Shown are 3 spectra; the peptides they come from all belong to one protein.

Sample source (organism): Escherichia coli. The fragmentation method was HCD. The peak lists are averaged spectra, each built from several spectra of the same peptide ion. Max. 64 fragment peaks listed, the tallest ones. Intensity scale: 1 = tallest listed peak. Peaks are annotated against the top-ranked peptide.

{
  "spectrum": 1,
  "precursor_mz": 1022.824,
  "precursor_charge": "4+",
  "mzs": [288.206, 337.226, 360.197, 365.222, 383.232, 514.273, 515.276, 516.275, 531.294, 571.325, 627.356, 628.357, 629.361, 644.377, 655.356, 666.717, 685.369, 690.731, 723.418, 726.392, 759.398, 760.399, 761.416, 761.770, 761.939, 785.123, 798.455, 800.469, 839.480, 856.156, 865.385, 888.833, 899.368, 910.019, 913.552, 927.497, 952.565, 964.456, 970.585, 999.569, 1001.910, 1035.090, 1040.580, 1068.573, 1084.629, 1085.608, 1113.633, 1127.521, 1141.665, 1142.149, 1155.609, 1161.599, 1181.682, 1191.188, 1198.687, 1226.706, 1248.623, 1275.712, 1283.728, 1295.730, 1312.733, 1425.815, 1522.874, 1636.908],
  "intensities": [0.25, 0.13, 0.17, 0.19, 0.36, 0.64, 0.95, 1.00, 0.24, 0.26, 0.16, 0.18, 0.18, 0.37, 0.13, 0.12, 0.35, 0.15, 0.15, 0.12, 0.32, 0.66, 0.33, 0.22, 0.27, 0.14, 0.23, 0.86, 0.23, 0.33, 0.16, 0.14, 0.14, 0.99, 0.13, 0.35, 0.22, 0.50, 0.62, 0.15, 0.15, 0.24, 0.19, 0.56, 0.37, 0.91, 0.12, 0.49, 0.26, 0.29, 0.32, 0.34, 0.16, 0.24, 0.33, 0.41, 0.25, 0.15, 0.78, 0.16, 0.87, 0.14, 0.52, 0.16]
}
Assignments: 531.294 = y4, 644.377 = y5, 800.469 = y7, 913.552 = y8, 970.585 = y9, 1085.608 = y10, 1198.687 = y11, 1312.733 = y12, 1425.815 = y13, 1522.874 = y14, 761.939 = y14++, 1636.908 = y15, 655.356 = b6, 726.392 = b7, 839.480 = b8, 952.565 = b9, 999.569 = b19++, 666.717 = b19+++, 1035.090 = b20++, 1084.629 = b21++, 723.418 = b21+++, 1141.665 = b23++, 1191.188 = b24++, 1226.706 = b25++, 1283.728 = b26++, 856.156 = b26+++, 1001.910 = b30+++, 514.273 = y4-NH3, 627.356 = y5-NH3, 1068.573 = y10-NH3, 1142.149 = b23++ isotope
Rank 1: DANRVVALLGGKTPHIQNLAVGGVANPINLDGLGVLNLER
Match probability: 99%

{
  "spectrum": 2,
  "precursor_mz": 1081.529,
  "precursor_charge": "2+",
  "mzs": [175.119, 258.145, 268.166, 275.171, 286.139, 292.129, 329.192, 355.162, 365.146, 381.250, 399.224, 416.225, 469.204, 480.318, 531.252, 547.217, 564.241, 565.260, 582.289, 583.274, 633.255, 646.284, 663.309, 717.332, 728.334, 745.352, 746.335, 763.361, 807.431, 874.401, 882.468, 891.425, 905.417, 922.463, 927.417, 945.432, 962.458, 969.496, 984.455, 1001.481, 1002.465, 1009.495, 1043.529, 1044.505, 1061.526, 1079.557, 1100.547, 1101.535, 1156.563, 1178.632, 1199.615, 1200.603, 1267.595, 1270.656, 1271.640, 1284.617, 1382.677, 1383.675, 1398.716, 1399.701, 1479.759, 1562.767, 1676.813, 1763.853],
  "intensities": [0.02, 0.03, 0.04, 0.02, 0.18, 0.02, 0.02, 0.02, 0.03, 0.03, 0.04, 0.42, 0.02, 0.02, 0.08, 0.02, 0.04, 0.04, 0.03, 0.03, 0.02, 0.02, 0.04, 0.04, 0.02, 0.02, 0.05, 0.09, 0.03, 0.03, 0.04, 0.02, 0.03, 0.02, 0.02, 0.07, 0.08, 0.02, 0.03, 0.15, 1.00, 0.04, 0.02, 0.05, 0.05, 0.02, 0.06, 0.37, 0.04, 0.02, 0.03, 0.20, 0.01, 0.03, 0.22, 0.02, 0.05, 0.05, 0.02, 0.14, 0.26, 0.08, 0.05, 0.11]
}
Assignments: 175.119 = y1, 329.192 = y3, 416.225 = y4, 531.252 = y5, 717.332 = y6, 905.417 = y8, 1002.465 = y9, 1101.535 = y10, 1200.603 = y11, 1271.640 = y12, 1399.701 = y13, 1562.767 = y14, 1676.813 = y15, 286.139 = b3, 399.224 = b4, 763.361 = b7, 891.425 = b8, 962.458 = b9, 1061.526 = b10, 984.455 = y9-H2O, 1382.677 = y13-NH3, 582.289 = b6-H2O, 583.274 = b6-NH3, 745.352 = b7-H2O, 746.335 = b7-NH3, 874.401 = b8-NH3, 945.432 = b9-NH3, 1044.505 = b10-NH3, 258.145 = a3, 292.129 = internal-YQ, 365.146 = internal-SNY, 1383.675 = y13-NH3 isotope
Rank 1: DGIISNYQAVVPSTWN[+0.9840]SGPR
Match probability: 99%

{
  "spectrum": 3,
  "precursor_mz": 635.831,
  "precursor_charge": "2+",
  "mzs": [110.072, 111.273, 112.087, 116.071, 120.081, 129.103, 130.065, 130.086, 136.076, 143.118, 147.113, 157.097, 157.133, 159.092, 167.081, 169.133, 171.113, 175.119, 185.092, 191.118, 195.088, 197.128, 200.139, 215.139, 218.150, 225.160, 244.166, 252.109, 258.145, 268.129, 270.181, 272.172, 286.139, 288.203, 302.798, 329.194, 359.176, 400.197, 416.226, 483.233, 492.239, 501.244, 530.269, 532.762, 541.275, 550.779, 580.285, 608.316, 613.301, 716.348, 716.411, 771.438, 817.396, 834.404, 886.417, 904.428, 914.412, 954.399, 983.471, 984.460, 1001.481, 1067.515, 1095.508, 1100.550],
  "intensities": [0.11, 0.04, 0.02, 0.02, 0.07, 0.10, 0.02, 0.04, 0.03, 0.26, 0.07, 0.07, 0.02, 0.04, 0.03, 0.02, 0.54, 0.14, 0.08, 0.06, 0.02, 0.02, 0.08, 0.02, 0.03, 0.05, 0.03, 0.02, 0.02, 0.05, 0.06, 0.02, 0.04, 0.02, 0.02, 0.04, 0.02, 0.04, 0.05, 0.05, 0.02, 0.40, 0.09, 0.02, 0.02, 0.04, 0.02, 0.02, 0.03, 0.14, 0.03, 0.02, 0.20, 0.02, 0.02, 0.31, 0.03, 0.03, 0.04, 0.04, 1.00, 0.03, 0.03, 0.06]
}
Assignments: 175.119 = y1, 272.172 = y2, 329.194 = y3, 416.226 = y4, 530.269 = y5, 716.348 = y6, 817.396 = y7, 904.428 = y8, 1001.481 = y9, 501.244 = y9++, 1100.550 = y10, 550.779 = y10++, 171.113 = b2, 270.181 = b3, 400.197 = y7-H2O++, 886.417 = y8-H2O, 983.471 = y9-H2O, 984.460 = y9-NH3, 492.239 = y9-H2O++, 143.118 = a2, 157.097 = internal-PS-CO, 167.081 = internal-PS-H2O, 169.133 = internal-VP-CO, 185.092 = internal-PS, 197.128 = internal-VP, 268.129 = internal-PST-H2O, 286.139 = internal-PST, 112.087 = R-NH3 immonium, 159.092 = W immonium
Rank 1: AVVPSTWNSGPR
Match probability: 99%

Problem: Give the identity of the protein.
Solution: Hydrogenase-2 large chain (hybC, P0ACE0).

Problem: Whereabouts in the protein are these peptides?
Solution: DANRVVALLGGKTPHIQNLAVGGVANPINLDGLGVLNLER (200-239), DGIISNYQAVVPSTWNSGPR (490-509), AVVPSTWNSGPR (498-509).

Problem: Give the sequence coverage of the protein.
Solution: The peptides include 60 of the 567 residues of the protein (11%).